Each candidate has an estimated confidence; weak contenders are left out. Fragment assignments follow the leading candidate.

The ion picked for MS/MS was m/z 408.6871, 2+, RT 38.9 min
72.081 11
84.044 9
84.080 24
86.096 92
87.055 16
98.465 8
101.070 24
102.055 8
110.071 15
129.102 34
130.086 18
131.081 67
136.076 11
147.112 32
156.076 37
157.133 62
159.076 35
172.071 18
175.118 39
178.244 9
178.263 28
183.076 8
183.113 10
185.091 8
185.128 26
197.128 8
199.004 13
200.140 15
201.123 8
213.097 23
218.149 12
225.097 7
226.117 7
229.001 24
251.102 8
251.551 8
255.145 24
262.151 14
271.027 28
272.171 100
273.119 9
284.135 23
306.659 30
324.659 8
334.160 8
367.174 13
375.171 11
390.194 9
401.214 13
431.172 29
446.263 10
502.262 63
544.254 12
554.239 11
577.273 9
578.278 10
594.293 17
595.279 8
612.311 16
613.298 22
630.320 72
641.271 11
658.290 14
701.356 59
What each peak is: y1 = 156.076, y2 = 213.097, y3 = 284.135, y4 = 431.172, y5 = 544.254, y6 = 658.290, b2 = 159.076, b3 = 273.119, y4-CH4SO = 367.174, y6-NH3 = 641.271, a2 = 131.081, internal-NLM[Oxidation] = 375.171, imm(L/I) = 86.096, imm(N) = 87.055, imm(H) = 110.071
Ranked matches:
1. SANLM[Oxidation]AGH - firm
Molecular formula: C32H53N11O12S
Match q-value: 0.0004
Observed mass: 815.360 Da
Termini: one end was not made by the enzyme

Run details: Recorded for this sample: organism: Saccharomyces cerevisiae. Proteins were subjected to digestion with trypsin. The method of fragmentation was HCD.